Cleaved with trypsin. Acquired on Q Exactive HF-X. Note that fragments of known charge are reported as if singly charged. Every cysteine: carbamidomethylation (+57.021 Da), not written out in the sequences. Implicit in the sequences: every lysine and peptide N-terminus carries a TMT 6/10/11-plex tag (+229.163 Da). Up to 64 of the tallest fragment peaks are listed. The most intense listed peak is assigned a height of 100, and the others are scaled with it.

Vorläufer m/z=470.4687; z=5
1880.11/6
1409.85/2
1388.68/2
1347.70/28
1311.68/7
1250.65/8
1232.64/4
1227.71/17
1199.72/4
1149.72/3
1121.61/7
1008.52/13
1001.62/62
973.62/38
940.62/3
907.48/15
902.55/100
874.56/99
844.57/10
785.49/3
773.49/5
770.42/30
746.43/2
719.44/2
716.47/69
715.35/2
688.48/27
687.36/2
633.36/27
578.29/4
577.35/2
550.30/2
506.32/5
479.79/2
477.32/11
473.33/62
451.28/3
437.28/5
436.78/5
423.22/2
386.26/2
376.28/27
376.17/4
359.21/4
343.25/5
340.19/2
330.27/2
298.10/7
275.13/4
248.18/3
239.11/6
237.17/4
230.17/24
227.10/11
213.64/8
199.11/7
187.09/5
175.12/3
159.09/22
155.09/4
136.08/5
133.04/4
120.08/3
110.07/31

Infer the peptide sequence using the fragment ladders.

Charge 5+ and m/z 470.4687 put the neutral mass of the precursor at 2347.307 Da.

y ions in order from the C-terminus, measured from water plus a proton (19.018):
y1 376.28: +357.26 = K(+229.16)
y2 473.33: +97.05 = P
y3 633.36: +160.03 = C(+57.02)
y4 770.42: +137.06 = H
y5 907.48: +137.06 = H
y6 1008.52: +101.04 = T
y7 1121.61: +113.09 = L/I
y8 1250.65: +129.04 = E
y9 1347.70: +97.05 = P
The gap from the last y ion to the whole peptide (MH+) is 1000.61, which corresponds to an unread stretch

b ladder, starting at 1.007 for a proton, read from the N-terminus:
b1 359.21: +358.20 = E with the terminal +229.16
b2 716.47: +357.26 = K(+229.16)
b3 902.55: +186.08 = W
b4 1001.62: +99.07 = V
b6 1227.71: +226.09 = possibly E + P

The peptide in the match is EKWVPEITHHCPK, at 2347.308 Da by calculation. Note that the steps do not separate L from I.

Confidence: very strong, 99%
Annotation:
110.07: immonium H
133.04: immonium C(cam)
159.09: immonium W
199.11: internal PE-CO
227.10: internal PE
230.17: tag ion
237.17: y2++
239.11: internal TH
275.13: internal HH
298.10: internal HC
340.19: internal PEI
359.21: b1+
376.17: internal THH
376.28: y1+
473.33: y2+
578.29: internal PEITH
633.36: y3+
688.48: a2+
715.35: internal PEITHH
716.47: b2+
770.42: y4+
874.56: a3+
902.55: b3+
907.48: y5+
973.62: a4+
1001.62: b4+
1008.52: y6+
1121.61: y7+
1199.72: a6+
1227.71: b6+
1232.64: y8-H2O+
1250.65: y8+
1347.70: y9+